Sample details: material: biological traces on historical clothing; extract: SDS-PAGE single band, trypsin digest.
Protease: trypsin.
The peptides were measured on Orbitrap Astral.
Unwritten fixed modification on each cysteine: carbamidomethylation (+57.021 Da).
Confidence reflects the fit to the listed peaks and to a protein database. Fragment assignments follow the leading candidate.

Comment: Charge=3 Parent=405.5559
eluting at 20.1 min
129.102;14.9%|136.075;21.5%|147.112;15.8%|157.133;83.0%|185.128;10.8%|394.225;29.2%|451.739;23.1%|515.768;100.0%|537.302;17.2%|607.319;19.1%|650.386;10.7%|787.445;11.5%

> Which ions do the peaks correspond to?
y_1: 147.112
y_4: 537.302
y_5: 650.386
y_6: 787.445
y_6++: 394.225
y_7++: 451.739
y_9++: 515.768
b_2: 185.128
y_1-H2O: 129.102
a_2: 157.133
imm. Y: 136.075

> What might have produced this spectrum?
ALGADHLINYK [99%]

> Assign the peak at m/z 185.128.
For m/z 185.128, the assignment is b_2: the first 2 residues (AL), charge 1+.